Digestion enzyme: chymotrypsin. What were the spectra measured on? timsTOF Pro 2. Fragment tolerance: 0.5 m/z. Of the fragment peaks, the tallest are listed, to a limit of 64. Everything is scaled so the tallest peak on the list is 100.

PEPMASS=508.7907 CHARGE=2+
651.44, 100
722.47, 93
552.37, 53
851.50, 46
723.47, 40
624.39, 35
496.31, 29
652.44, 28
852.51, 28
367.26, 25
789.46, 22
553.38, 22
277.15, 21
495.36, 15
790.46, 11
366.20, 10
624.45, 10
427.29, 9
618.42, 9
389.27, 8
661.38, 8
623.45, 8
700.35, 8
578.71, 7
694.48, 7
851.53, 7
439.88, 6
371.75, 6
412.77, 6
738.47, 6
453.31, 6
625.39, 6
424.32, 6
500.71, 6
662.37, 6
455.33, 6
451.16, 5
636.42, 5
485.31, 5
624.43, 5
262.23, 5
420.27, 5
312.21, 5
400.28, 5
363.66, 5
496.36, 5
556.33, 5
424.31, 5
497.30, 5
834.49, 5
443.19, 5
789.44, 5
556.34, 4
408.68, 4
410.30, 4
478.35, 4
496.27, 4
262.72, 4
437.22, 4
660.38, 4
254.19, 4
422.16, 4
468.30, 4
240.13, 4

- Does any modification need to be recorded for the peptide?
  The answer is no.

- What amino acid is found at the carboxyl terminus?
  Phenylalanine (F).

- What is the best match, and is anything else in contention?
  {"NLKPVVAEF": "firm"}

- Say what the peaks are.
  [(277.15, "y2-H2O"), (366.20, "y3"), (453.31, "b4"), (552.37, "b5"), (553.38, "b5 isotope"), (623.45, "a6"), (651.44, "b6"), (652.44, "b6 isotope"), (661.38, "y6"), (694.48, "a7"), (722.47, "b7"), (723.47, "b7 isotope"), (789.46, "y7"), (790.46, "y7 isotope"), (834.49, "b8-NH3"), (851.50, "b8")]

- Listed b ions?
  b4, b5, b6, b7 and b8.

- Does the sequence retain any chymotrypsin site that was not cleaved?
  1 missed: after L2.

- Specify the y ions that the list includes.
  y3, y6 and y7.